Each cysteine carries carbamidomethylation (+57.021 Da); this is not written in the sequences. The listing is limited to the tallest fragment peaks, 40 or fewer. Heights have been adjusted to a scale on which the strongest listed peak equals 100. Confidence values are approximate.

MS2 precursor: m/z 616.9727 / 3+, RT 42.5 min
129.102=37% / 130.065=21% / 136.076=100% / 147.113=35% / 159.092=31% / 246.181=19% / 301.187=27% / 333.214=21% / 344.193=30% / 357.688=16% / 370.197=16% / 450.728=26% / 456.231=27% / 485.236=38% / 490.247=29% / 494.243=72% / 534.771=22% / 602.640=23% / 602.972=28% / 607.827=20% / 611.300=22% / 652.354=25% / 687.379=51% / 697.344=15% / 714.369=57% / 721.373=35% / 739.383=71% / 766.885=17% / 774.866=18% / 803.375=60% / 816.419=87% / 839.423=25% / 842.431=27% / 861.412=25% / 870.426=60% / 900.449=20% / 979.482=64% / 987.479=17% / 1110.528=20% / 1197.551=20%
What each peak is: 147.113 (y1+ +K), 301.187 (y3+ +GP), 687.379 (y6+ +TRE), 344.193 (y6++), 816.419 (y7+ +E), 979.482 (y8+ +Y), 490.247 (y8++), 1110.528 (y9+ +M), 1197.551 (y10+ +S), 697.344 (y12++ +PV), 839.423 (y14++ +QR), 456.231 (b4+), 652.354 (b6+ +PV), 739.383 (b7+ +S), 370.197 (b7++), 870.426 (b8+ +M), 774.866 (b13++), 803.375 (b14++ +G), 129.102 (y1-H2O+), 766.885 (y13-NH3++), 721.373 (b7-H2O+), 842.431 (a8+), 611.300 (prec-NH3+++), 136.076 (imm. Y)
Best match: [+43.0058]-GAQRPVSMYETREGPK (85%)
Mods: carbamylation on the N-terminus; Molecular formula: C77H125N25O26S; Theoretical neutral mass: 1847.8948 Da; Cleavages seen: 10 of 15; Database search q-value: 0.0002; Neutral mass: 1847.896 Da; Order not fixed by the main ion series: G1-A2, Q3-R4, P5-V6, T11-E13

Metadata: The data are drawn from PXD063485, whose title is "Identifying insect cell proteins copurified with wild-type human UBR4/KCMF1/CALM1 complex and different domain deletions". The sample comes from Trichoplusia ni. Sample details: strain: High Five cells; material: purified recombinant human UBR4/KCMF1/CALM1 complex with copurified insect proteins; extract: HisTrap affinity and size-exclusion purification. The protease used was trypsin. Mass spectrometer Orbitrap Exploris 480, fragmentation HCD.